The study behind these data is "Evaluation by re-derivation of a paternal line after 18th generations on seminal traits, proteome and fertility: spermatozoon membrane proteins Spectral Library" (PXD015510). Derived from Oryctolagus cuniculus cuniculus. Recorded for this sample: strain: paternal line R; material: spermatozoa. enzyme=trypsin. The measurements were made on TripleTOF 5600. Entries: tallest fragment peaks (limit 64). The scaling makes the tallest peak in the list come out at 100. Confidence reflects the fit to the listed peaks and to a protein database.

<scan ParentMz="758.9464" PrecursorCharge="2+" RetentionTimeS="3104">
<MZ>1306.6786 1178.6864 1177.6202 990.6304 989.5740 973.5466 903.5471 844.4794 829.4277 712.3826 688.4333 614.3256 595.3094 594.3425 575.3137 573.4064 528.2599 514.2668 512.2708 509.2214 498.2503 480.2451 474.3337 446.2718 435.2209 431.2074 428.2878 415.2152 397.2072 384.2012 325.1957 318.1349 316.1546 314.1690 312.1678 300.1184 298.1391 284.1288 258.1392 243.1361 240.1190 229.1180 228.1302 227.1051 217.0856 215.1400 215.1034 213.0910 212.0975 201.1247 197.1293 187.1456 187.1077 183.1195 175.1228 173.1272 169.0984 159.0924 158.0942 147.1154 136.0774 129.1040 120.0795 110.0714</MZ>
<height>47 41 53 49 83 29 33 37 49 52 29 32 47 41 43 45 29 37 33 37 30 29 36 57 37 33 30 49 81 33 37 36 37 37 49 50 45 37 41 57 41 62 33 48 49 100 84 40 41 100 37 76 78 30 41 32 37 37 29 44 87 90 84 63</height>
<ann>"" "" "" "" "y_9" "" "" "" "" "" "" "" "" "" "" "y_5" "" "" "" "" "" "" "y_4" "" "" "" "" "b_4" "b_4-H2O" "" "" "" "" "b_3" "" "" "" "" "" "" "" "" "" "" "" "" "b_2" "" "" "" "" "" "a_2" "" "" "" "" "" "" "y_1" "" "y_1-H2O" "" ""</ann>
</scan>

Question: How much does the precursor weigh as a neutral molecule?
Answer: 1515.878 Da, obtained as 2 × (m/z − 1.00728).

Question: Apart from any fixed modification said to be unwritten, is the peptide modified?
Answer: No modifications to list.

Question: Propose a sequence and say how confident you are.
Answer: VDVTLSETVVTLLK (confidence 0.99)

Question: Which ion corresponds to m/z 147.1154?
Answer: Ion: y_1. m/z: 147.1154. Corresponds to the last residue (K), charge 1+.

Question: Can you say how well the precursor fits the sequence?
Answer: The computed m/z is 758.9453; the error is therefore +1.5 ppm.